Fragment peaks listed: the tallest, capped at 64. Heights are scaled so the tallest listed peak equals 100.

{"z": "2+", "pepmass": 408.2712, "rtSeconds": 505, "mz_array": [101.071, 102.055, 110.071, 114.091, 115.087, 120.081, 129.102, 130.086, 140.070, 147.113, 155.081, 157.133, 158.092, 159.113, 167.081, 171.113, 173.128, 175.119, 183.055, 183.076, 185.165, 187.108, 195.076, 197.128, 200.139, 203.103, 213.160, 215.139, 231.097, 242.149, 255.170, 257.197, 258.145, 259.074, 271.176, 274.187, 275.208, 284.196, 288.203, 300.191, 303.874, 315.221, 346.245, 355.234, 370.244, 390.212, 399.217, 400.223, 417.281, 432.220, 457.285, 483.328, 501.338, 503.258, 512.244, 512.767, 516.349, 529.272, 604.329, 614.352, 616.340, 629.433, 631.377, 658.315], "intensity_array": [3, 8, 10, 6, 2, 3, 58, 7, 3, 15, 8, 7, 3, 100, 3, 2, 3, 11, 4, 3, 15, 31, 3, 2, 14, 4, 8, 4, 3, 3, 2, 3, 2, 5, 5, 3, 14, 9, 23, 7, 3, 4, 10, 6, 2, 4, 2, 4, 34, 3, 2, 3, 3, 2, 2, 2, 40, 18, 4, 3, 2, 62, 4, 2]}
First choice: SVIVAAKK
Reliability: 0.99
Modifications: none | Formula: C37H70N10O10 | Calculated monoisotopic mass: 814.5276 Da | Bonds covered: 6 of 7 | Species: Homo sapiens | Measured neutral mass: 814.528 Da | Residues whose order the peaks leave open: S1-V2
Peak annotations: [(147.113, "y1"), (275.208, "y2"), (346.245, "y3"), (417.281, "y4"), (516.349, "y5"), (629.433, "y6"), (315.221, "y6^2+"), (187.108, "b2"), (300.191, "b3"), (129.102, "y1-H2O"), (130.086, "y1-NH3"), (257.197, "y2-H2O"), (159.113, "a2"), (171.113, "internal VA"), (185.165, "internal VI-CO"), (200.139, "internal AK"), (213.160, "internal VI"), (242.149, "internal VAA"), (271.176, "internal AAK"), (284.196, "internal IVA"), (355.234, "internal IVAA"), (370.244, "internal VAAK")]

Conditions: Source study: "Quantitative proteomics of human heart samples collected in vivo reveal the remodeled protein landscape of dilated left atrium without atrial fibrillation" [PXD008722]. The sample is from Homo sapiens. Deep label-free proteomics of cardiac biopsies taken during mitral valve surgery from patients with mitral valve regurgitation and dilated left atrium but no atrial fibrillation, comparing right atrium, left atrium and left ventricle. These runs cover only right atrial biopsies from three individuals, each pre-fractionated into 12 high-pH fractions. Protein cleavage by trypsin. Instrument = Q Exactive; fragmentation = HCD.